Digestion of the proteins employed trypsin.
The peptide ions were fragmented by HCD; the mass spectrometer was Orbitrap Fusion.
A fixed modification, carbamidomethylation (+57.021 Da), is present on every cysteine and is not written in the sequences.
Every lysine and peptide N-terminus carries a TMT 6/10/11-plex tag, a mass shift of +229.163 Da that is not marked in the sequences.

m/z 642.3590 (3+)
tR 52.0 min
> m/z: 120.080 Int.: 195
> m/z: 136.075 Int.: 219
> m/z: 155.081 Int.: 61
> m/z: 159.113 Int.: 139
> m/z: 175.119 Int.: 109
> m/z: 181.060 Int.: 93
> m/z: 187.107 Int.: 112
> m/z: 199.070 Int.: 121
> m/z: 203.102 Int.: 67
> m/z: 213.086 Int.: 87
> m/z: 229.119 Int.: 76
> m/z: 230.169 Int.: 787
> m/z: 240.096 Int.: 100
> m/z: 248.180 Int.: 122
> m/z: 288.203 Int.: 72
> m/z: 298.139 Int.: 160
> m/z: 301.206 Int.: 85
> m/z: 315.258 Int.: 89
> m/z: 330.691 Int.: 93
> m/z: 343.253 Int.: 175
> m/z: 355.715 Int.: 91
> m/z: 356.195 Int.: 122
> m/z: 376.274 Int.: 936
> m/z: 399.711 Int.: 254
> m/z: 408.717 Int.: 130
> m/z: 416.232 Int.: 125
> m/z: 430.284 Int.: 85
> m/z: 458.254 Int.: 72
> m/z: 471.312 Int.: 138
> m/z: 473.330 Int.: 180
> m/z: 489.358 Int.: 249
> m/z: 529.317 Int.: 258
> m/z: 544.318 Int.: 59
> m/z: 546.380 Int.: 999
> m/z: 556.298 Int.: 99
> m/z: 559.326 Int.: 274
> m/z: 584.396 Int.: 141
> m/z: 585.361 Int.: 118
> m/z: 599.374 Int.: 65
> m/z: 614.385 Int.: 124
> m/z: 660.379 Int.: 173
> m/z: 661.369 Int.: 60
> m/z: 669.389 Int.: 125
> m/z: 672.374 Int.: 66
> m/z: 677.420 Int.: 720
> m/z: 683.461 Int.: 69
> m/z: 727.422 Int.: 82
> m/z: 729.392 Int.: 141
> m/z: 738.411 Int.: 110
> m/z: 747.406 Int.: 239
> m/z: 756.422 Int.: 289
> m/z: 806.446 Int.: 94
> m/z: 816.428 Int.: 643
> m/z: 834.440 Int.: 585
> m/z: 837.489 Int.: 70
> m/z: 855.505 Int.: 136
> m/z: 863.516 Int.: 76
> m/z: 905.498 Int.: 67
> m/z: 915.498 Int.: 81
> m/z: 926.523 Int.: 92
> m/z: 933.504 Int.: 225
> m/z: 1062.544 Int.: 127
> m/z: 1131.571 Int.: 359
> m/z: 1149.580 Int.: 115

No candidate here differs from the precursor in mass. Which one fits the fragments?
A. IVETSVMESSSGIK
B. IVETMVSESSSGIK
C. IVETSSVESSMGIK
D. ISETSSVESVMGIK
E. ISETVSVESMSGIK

Answer: D
Matches among the b and y ions: 4 for A, 4 for B, 5 for C, 14 for D and 7 for E.

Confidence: high
Fragment matches:
- 159.113: int SV-CO
- 187.107: int SV
- 229.119: int VE
- 230.169: cleaved tag
- 315.258: a1
- 343.253: b1
- 376.274: y1
- 430.284: b2
- 489.358: y2
- 546.380: y3
- 559.326: b3
- 660.379: b4
- 677.420: y4
- 729.392: b5-H2O
- 747.406: b5
- 806.446: a6
- 816.428: b6-H2O
- 834.440: b6
- 863.516: y6
- 915.498: b7-H2O
- 933.504: b7
- 1062.544: b8
- 1131.571: b9-H2O
- 1149.580: b9